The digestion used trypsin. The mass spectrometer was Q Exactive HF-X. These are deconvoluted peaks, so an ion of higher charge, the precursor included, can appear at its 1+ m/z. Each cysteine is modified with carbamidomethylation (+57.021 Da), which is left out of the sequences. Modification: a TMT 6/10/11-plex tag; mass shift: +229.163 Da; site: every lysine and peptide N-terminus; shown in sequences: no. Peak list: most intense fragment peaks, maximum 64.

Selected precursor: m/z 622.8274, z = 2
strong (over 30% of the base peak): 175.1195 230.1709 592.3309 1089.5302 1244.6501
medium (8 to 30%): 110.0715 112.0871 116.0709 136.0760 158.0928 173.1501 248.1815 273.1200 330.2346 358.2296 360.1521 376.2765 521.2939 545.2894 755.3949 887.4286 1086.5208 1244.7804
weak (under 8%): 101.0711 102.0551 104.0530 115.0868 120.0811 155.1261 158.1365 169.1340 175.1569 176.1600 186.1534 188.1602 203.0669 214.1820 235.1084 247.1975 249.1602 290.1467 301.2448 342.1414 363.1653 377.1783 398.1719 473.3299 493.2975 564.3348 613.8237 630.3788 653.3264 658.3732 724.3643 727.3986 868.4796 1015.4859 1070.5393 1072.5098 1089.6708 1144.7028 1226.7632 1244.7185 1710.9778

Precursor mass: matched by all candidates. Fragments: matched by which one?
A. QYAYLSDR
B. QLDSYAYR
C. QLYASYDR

Candidate A: QYAYLSDR. b and y ions that find a matching peak: 12 for A, 4 for B and 5 for C.

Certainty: 99%
Explained peaks: 175.12 [y1 +R], 290.15 [y2 +D], 377.18 [y3 +S], 653.33 [y5 +YL], 724.36 [y6 +A], 887.43 [y7 +Y], 358.23 [b1 +Q], 521.29 [b2 +Y], 592.33 [b3 +A], 755.39 [b4 +Y], 868.48 [b5 +L], 1070.54 [b7 +SD], 158.09 [y1-17], 273.12 [y2-17], 360.15 [y3-17], 330.23 [a1], 493.30 [a2], 564.33 [a3], 727.40 [a4], 613.82 [p-18(2+)], 1244.65 [p], 203.07 [internal-SD], 235.11 [internal-YA], 398.17 [internal-YAY], 101.07 [immonium Q], 112.09 [immonium R-17], 136.08 [immonium Y], 230.17 [intact tag]